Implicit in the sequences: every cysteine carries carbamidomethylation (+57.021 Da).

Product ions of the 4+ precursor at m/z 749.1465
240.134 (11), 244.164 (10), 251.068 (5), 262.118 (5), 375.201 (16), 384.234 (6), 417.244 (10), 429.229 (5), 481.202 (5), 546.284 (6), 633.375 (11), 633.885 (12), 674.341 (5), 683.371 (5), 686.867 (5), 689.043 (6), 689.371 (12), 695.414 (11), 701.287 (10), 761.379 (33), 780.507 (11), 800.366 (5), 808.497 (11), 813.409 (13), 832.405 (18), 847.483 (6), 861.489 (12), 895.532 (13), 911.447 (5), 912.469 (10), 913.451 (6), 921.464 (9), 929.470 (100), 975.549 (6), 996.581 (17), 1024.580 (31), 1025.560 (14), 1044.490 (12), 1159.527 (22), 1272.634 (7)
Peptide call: LNRPLTLSEKIVYGHLDDPASQEIER (0.99)
Molecular formula: C131H213N37O43
Share of listed intensity explained: 72%
Source protein: Aconitate hydratase, mitochondrial (ACO2, Q99798)
Organism: Homo sapiens
Neutral mass: 2992.557 Da
Explained peaks:
240.134 11 unknown
244.164 10 unknown
251.068 5 unknown
262.118 5 unknown
375.201 16 unknown
384.234 6 b3
417.244 10 y3
429.229 5 unknown
481.202 5 internal-HLDD
546.284 6 y4
633.375 11 b11^2
633.885 12 unknown
674.341 5 y5
683.371 5 unknown
686.867 5 unknown
689.043 6 b18^3
689.371 12 b18^3 isotope
695.414 11 b6
701.287 10 unknown
761.379 33 y6
780.507 11 a7
800.366 5 unknown
808.497 11 b7
813.409 13 unknown
832.405 18 y7
847.483 6 unknown
861.489 12 b15^2
895.532 13 b8
911.447 5 y8-H2O
912.469 10 unknown
913.451 6 unknown
921.464 9 y16^2
929.470 100 y8
975.549 6 b17^2
996.581 17 a9
1024.580 31 b9
1025.560 14 unknown
1044.490 12 y9
1159.527 22 y10
1272.634 7 unknown

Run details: organism=Homo sapiens. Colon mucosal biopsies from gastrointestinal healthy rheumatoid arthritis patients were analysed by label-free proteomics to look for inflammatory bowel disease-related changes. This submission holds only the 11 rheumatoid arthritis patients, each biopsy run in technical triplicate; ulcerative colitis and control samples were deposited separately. Recorded for this sample: material: colon mucosa biopsy; clinical group: rheumatoid arthritis, gastrointestinal healthy; method: label-free LC-MS/MS, Q Exactive Plus, positive DDA. Enzyme: trypsin. The peptide ions were fragmented by HCD.